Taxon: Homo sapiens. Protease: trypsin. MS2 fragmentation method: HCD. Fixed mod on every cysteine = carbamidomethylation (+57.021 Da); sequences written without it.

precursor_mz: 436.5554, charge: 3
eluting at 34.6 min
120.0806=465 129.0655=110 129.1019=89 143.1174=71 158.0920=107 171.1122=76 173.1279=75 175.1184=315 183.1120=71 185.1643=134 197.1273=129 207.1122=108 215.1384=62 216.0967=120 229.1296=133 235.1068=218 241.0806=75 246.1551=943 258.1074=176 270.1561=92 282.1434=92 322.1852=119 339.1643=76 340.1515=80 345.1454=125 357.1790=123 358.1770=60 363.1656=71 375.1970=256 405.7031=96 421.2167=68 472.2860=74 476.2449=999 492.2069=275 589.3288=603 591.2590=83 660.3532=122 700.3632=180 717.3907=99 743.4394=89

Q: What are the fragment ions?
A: 120.0806 (immonium F), 158.0920 (y1-17), 175.1184 (y1), 197.1273 (IT-18 internal), 207.1122 (a2), 215.1384 (IT internal), 216.0967 (SQ internal), 229.1296 (y2-17), 235.1068 (b2), 246.1551 (y2), 258.1074 (QE internal), 363.1656 (b3), 375.1970 (y3), 476.2449 (y4), 492.2069 (b4), 589.3288 (y5), 700.3632 (y6-17), 717.3907 (y6)

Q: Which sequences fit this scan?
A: FSQEVQITEAR (prob. 0.99)

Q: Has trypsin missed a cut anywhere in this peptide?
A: None were missed.

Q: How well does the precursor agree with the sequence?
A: Calculated m/z: 436.5579; error: -5.6 ppm.